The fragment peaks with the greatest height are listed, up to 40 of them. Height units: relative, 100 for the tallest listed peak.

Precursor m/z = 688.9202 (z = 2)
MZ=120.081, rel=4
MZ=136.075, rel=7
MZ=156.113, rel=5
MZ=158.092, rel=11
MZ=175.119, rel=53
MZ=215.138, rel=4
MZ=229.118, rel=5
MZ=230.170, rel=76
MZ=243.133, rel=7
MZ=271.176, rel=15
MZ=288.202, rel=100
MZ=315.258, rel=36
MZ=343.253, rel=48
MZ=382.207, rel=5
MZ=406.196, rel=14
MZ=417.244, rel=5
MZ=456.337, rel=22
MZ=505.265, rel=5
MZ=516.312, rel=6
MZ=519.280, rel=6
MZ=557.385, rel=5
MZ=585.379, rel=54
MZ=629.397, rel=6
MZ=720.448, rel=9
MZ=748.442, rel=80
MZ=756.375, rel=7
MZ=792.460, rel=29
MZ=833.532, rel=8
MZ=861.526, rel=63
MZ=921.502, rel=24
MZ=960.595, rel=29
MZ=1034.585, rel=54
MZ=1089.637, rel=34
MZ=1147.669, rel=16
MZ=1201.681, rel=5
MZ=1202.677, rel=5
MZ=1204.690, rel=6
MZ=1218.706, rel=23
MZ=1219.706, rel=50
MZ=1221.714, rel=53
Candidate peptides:
#1 [TMT6plex]-IIEYIVEIR | very strong, 99%
PTMs: a TMT 6/10/11-plex tag on the N-terminus; Calculated mass: 1375.8278 Da; Precursor error: -1.4 ppm; Backbone bonds with an ion: 8 of 8; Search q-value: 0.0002; Source protein: Titin (sls, Q9I7U4); Measured neutral mass: 1375.826 Da
Identified fragments:
MZ=120.081, rel=4, ann=?
MZ=136.075, rel=7, ann=immonium Y
MZ=156.113, rel=5, ann=?
MZ=158.092, rel=11, ann=y_1-NH3
MZ=175.119, rel=53, ann=y_1
MZ=215.138, rel=4, ann=int(IE-CO)
MZ=229.118, rel=5, ann=int(VE)
MZ=230.170, rel=76, ann=intact tag
MZ=243.133, rel=7, ann=int(IE)
MZ=271.176, rel=15, ann=y_2-NH3
MZ=288.202, rel=100, ann=y_2
MZ=315.258, rel=36, ann=a_1
MZ=343.253, rel=48, ann=b_1
MZ=382.207, rel=5, ann=?
MZ=406.196, rel=14, ann=int(IEY)
MZ=417.244, rel=5, ann=y_3
MZ=456.337, rel=22, ann=b_2
MZ=505.265, rel=5, ann=int(EYIV)
MZ=516.312, rel=6, ann=y_4
MZ=519.280, rel=6, ann=int(IEYI)
MZ=557.385, rel=5, ann=a_3
MZ=585.379, rel=54, ann=b_3
MZ=629.397, rel=6, ann=y_5
MZ=720.448, rel=9, ann=a_4
MZ=748.442, rel=80, ann=b_4
MZ=756.375, rel=7, ann=?
MZ=792.460, rel=29, ann=y_6
MZ=833.532, rel=8, ann=a_5
MZ=861.526, rel=63, ann=b_5
MZ=921.502, rel=24, ann=y_7
MZ=960.595, rel=29, ann=b_6
MZ=1034.585, rel=54, ann=y_8
MZ=1089.637, rel=34, ann=b_7
MZ=1147.669, rel=16, ann=?
MZ=1201.681, rel=5, ann=?
MZ=1202.677, rel=5, ann=?
MZ=1204.690, rel=6, ann=?
MZ=1218.706, rel=23, ann=?
MZ=1219.706, rel=50, ann=?
MZ=1221.714, rel=53, ann=?

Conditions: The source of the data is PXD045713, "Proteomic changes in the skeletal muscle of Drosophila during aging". The analysed material came from Drosophila melanogaster. Experimental condition: run type: fraction series; strain: w1118; material: thorax (skeletal muscle), male; mixed conditions: age 1 week and 8 weeks; fraction: 2. The digesting enzyme was trypsin. Spectra were acquired by HCD fragmentation; the instrument was Orbitrap Fusion.